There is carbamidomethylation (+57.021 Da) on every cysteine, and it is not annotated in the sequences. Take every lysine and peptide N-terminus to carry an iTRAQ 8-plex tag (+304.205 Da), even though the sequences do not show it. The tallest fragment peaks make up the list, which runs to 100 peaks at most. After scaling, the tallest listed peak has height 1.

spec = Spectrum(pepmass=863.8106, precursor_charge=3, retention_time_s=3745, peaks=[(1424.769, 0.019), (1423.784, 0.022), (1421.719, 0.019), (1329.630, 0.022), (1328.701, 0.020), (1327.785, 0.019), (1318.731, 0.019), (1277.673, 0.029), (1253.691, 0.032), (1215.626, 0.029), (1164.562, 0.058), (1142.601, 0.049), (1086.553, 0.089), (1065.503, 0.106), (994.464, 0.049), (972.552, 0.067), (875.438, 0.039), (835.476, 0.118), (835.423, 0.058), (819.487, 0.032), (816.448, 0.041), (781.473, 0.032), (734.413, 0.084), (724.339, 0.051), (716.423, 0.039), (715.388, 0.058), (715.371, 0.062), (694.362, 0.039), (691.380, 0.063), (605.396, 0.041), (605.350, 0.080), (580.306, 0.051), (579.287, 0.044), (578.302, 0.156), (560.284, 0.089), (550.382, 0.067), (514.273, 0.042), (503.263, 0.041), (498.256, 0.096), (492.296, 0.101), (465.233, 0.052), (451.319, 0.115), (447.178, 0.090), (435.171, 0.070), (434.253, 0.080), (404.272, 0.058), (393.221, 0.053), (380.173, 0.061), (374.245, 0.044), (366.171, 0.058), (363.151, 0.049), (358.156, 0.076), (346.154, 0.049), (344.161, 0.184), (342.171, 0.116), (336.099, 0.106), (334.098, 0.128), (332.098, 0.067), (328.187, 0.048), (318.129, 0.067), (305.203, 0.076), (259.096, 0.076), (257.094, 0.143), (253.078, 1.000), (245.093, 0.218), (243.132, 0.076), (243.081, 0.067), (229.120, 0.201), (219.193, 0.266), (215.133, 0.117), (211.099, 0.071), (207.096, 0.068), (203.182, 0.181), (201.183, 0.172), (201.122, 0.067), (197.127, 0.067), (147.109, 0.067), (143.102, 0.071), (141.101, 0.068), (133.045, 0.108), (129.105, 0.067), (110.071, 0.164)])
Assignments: 451.319 y1 +K, 550.382 y2 +V, 1142.601 y7, 434.253 b1 +E, 578.302 b3 +GS, 691.380 b4 +I, 994.464 b7 +GDM, 1065.503 b8 +A, 1164.562 b9 +V, 1277.673 b10 +L, 560.284 b3-H2O
Match: EGSIGDMAVLGITESFQVK
Reliability: 90%
Mods: only the fixed ones | Formula: C100[13C]14H189N27[15N]2O36S | Precursor mass error: +4.6 ppm | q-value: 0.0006 | Protein match: T-complex protein 1 subunit beta (Cct2, Q5XIM9) | Residues: 482-500 | Measured neutral mass: 2588.410 Da | Order taken from the database: G2-S3, G5-M7, G11-I12, T13-Q17

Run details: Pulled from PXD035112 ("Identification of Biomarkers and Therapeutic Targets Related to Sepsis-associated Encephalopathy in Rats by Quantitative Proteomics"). The sample comes from Rattus norvegicus. Recorded for this sample: strain: Sprague-Dawley; material: whole brain tissue; time: 24 h after surgery; mixed groups: cecal ligation and puncture sepsis and sham surgery. Protease used: trypsin. Acquisition instrument: TripleTOF 5600.